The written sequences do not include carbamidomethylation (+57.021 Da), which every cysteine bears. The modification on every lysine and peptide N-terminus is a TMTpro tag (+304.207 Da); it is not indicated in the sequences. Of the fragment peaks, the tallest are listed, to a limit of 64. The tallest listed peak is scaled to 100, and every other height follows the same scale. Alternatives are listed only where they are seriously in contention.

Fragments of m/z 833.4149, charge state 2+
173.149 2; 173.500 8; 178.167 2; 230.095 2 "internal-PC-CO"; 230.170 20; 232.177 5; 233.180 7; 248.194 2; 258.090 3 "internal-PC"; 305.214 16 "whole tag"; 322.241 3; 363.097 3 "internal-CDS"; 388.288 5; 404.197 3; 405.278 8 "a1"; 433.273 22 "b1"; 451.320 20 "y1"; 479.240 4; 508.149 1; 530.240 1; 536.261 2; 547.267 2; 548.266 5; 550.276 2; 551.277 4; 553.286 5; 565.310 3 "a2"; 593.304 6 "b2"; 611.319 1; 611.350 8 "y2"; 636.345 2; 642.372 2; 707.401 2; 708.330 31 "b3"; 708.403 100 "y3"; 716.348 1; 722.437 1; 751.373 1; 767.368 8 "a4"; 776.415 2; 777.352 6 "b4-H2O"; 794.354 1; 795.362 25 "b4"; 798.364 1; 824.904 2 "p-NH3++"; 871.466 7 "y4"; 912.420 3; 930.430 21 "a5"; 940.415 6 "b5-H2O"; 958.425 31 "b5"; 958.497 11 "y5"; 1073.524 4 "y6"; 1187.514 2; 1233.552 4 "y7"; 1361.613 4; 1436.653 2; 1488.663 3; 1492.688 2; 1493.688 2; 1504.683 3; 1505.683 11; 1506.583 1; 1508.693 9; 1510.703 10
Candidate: QCDSYPCK
Probability correct: 0.99
Close rivals: none found
Elemental formula: C58[13C]14H114N14[15N]4O22S2
Precursor mass error: +0.3 ppm
Cleavages seen: 7 of 7

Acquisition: The sample comes from Rattus norvegicus. Recorded for this sample: material: whole brain. Enzymatic digestion was performed using trypsin. Mass spectrometer: Orbitrap Fusion. Fragmentation method: HCD.